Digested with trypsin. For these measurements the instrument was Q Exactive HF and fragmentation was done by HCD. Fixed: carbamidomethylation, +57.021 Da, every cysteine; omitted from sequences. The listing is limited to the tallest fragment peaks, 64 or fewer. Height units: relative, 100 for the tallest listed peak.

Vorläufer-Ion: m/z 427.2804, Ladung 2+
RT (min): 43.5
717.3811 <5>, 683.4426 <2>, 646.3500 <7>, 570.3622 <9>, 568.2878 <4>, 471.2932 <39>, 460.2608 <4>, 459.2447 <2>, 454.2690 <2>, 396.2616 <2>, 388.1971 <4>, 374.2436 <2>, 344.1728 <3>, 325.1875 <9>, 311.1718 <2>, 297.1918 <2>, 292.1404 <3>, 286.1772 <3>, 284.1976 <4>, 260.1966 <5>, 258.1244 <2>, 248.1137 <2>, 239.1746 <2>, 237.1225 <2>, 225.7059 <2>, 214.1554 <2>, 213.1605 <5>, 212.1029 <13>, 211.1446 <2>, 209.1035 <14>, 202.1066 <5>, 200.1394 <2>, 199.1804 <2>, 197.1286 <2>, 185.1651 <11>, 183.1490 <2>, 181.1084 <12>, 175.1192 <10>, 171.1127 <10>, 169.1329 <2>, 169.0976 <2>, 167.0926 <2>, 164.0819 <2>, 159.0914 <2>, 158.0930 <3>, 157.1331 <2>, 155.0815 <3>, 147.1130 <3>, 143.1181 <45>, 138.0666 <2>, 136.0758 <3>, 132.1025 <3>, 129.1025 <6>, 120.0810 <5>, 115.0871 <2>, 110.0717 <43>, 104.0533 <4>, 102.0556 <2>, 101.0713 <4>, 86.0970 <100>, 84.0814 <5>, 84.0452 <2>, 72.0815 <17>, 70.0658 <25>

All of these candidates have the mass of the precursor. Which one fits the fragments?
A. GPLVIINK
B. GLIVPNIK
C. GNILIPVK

Which one? B, GLIVPNIK.

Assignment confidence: 99%
Annotated peaks: imm L/I at 86.0970, a2 at 143.1181, y4 at 471.2932, imm P at 70.0658, imm V at 72.0815, internal PN at 212.1029, internal IV-CO at 185.1651, b2 at 171.1127, internal PNI at 325.1875, y5 at 570.3622, y1-H2O at 129.1025, internal IV at 213.1605, y2 at 260.1966, imm K-NH3 at 84.0814, b3 at 284.1976, y1 at 147.1130, internal VPN at 311.1718, y3 at 374.2436, y6 at 683.4426, internal VP at 197.1286, internal VP-CO at 169.1329, y4-NH3 at 454.2690